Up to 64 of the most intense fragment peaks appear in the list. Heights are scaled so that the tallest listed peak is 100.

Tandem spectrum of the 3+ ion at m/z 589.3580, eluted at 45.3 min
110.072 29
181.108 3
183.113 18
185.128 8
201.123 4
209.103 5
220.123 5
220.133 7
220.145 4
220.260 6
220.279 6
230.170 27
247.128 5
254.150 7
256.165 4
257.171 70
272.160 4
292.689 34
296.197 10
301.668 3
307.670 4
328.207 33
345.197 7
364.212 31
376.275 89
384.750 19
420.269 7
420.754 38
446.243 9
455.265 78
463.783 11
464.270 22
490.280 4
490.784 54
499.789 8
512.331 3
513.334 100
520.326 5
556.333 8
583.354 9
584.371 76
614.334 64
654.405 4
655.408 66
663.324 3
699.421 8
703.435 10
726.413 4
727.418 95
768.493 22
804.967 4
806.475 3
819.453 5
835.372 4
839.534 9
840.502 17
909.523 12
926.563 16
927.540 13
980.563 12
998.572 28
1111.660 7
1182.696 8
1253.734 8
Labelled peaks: y1 at 376.28, y2 at 513.33, y2(2+) at 257.17, y3 at 584.37, y3(2+) at 292.69, y4 at 655.41, y4(2+) at 328.21, y5 at 768.49, y5(2+) at 384.75, y6 at 839.53, y6(2+) at 420.27, y7 at 926.56, y7(2+) at 463.78, y8(2+) at 520.33, b1 at 345.20, b2 at 446.24, b4 at 614.33, b5 at 727.42, b6 at 840.50, b7 at 927.54, b8 at 998.57, b9 at 1111.66, b10 at 1182.70, b11 at 1253.73, b7-H2O at 909.52, b8-H2O at 980.56, a5 at 699.42, p-H2O(3+) at 583.35, AH-CO internal at 181.11, LS-H2O internal at 183.11, AL internal at 185.13, LS internal at 201.12, AH internal at 209.10, LSA-H2O internal at 254.15, ALA internal at 256.17, LSA internal at 272.16, imm(H) at 110.07, whole tag at 230.17
Proposed sequence: [TMT6plex]-DTPALLSALAAHK[TMT6plex]
Confidence: near certain, 99%
Cleavages seen: 11 of 12
Source protein: Aminotransferase class V-fold PLP-dependent enzyme (E8L03_05580, A0ABX6NCW0)
Position in protein: 334-346
Protein's organism: Oceanidesulfovibrio marinus
Measured neutral mass: 1765.052 Da
Residues whose order the peaks leave open: P3-A4

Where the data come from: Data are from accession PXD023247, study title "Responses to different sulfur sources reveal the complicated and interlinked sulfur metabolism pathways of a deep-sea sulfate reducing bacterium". Sample origin: Oceanidesulfovibrio marinus. Sample conditions: run type: fraction series; strain: CS1; material: cells. Digested with trypsin. For these measurements the instrument was Q Exactive Plus and fragmentation was done by HCD.